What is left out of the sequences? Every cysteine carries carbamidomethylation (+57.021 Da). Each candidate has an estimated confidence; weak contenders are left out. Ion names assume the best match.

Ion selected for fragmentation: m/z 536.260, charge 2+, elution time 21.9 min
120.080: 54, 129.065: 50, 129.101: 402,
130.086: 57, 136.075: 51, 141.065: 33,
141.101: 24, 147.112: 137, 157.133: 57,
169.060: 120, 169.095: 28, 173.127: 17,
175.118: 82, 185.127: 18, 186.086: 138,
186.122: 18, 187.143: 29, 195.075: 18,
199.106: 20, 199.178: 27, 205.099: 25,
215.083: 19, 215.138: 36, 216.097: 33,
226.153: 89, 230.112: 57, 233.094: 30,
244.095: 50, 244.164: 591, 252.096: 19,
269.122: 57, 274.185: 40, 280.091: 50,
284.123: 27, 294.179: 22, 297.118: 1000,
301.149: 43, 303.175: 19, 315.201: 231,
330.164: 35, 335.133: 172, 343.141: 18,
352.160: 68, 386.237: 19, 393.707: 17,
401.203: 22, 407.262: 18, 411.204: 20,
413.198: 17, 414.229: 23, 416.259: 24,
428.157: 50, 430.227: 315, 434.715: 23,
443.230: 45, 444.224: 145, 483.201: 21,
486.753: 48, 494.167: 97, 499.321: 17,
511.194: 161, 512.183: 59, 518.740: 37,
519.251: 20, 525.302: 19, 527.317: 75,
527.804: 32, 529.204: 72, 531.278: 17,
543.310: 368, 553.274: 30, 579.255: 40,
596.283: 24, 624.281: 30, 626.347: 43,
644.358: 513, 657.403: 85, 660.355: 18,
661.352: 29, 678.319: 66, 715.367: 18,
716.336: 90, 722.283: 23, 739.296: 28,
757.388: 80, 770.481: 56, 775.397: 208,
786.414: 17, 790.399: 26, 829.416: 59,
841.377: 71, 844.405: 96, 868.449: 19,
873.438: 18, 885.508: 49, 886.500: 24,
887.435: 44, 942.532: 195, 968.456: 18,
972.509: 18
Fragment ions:
y1	147.112
y2	244.164
y3	315.201
y4	430.227
y5	543.310
y6	644.358
y7	775.397
b2	169.060
b3	297.118
b4	428.157
b5	529.204
y1-H2O	129.101
y1-NH3	130.086
y2-H2O	226.153
y4-NH3	413.198
y5-H2O	525.302
y6-H2O	626.347
y7-H2O	757.388
y8-H2O++	443.230
b3-NH3	280.091
b5-H2O	511.194
b5-NH3	512.183
b6-H2O	624.281
a2	141.065
a3	269.122
AP-CO internal	141.101
AP internal	169.095
GQ internal	186.086
TI-CO internal	187.143
MT-CO internal	205.099
MT-H2O internal	215.083
TI internal	215.138
MT internal	233.094
DAP internal	284.123
TID internal	330.164
TIDA internal	401.203
Possible identities:
1) [Glu->pyro-Glu]-EGQMTIDAPK 75%

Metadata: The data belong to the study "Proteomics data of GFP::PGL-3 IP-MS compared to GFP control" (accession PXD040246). The sample originates from Caenorhabditis elegans. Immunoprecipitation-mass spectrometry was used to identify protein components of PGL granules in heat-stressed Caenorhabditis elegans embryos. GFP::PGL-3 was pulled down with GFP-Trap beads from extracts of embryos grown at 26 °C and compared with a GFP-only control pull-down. Recorded for this sample: material: embryos; treatment: heat stress (26 °C); extract: GFP-Trap immunoprecipitation. Enzymatic digestion was performed using trypsin. MS instrument: Orbitrap Exploris 480 | fragmentation: HCD.